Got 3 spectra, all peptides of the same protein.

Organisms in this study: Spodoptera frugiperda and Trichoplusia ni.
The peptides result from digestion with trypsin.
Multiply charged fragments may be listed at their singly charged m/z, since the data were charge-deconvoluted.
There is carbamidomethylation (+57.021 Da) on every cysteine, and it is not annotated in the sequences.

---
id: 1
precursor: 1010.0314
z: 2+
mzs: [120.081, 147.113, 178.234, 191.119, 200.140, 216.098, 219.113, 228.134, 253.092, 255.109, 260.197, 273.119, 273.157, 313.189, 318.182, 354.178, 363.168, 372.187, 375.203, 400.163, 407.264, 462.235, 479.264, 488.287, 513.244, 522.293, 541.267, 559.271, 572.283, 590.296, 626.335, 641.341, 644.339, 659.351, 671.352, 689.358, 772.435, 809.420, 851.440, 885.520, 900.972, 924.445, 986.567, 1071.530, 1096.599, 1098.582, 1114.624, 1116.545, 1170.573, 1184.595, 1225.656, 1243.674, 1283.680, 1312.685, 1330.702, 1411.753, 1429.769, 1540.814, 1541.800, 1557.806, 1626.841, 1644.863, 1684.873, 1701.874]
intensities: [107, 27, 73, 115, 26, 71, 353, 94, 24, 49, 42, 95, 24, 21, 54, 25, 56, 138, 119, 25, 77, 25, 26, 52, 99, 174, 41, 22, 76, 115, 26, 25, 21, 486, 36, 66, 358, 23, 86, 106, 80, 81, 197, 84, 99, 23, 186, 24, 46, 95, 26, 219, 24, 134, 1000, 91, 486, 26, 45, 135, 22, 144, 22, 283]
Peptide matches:
  FAVGSQVSEQTIIHDFLK (confidence 0.99)
Peaks accounted for: 120.081 = imm(F); 147.113 = y1; 191.119 = a2; 200.140 = int(QV-CO); 216.098 = int(SQ); 219.113 = b2; 228.134 = int(QV); 253.092 = int(HD); 255.109 = int(GSQ-H2O); 260.197 = y2; 273.119 = int(GSQ); 318.182 = b3; 372.187 = int(VGSQ); 375.203 = b4; 400.163 = int(HDF); 407.264 = y3; 462.235 = b5; 479.264 = int(IIHD); 513.244 = int(IHDF); 522.293 = y4; 572.283 = b6-H2O; 590.296 = b6; 641.341 = y5-H2O; 659.351 = y5; 671.352 = b7-H2O; 689.358 = b7; 772.435 = y6; 851.440 = y15²⁺; 885.520 = y7; 900.972 = y16²⁺; 986.567 = y8; 1114.624 = y9; 1225.656 = y10-H2O; 1243.674 = y10; 1312.685 = y11-H2O; 1330.702 = y11; 1411.753 = y12-H2O; 1429.769 = y12; 1540.814 = y13-NH3; 1626.841 = y14-H2O; 1644.863 = y14; 1701.874 = y15

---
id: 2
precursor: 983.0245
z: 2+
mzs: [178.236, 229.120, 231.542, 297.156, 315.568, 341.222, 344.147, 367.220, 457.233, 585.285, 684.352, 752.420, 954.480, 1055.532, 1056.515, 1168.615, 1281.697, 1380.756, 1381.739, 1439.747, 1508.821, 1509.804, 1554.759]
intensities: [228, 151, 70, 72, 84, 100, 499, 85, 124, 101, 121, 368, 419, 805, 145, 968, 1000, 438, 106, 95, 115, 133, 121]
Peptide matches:
  VEDIQVLLTSDAHAANLR (confidence 0.99)
Peaks accounted for: 229.120 = b2; 341.222 = int(IQV); 344.147 = b3; 457.233 = b4; 585.285 = b5; 684.352 = b6; 752.420 = y7; 954.480 = y9; 1055.532 = y10; 1168.615 = y11; 1281.697 = y12; 1380.756 = y13; 1508.821 = y14

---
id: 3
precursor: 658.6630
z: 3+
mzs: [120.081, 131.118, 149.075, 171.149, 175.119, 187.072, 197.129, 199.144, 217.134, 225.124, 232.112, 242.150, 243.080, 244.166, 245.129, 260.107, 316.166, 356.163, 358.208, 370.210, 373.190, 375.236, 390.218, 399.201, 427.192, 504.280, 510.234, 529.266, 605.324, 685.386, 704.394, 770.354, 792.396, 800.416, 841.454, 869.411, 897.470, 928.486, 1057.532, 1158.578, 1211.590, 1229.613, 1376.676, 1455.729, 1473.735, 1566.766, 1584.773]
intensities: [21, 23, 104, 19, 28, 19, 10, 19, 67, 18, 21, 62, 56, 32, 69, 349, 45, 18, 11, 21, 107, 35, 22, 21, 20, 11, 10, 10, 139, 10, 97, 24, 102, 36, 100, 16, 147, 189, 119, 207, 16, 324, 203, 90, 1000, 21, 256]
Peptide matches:
  MQLQPFATESHVTESLR (confidence 0.99)
Peaks accounted for: 120.081 = imm(F); 175.119 = y1; 217.134 = int(PF-CO); 232.112 = a2; 242.150 = int(QL); 243.080 = b2-NH3; 245.129 = int(PF); 260.107 = b2; 316.166 = int(PFA); 356.163 = b3-NH3; 358.208 = y3-NH3; 370.210 = int(QLQ); 373.190 = b3; 375.236 = y3; 504.280 = y4; 529.266 = y9²⁺; 605.324 = y5; 704.394 = y6; 792.396 = y14-H2O²⁺; 841.454 = y7; 928.486 = y8; 1057.532 = y9; 1158.578 = y10; 1229.613 = y11; 1376.676 = y12; 1455.729 = y13-H2O; 1473.735 = y13; 1584.773 = y14-NH3

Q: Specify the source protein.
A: DNA replication licensing factor MCM5 (LOC113498723, A0A7E5W215, Trichoplusia ni).

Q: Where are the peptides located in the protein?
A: VEDIQVLLTSDAHAANLR (117-134), MQLQPFATESHVTESLR (621-637), FAVGSQVSEQTIIHDFLK (678-695).

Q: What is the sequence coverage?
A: Coverage by residue: 53 of 729 (7%).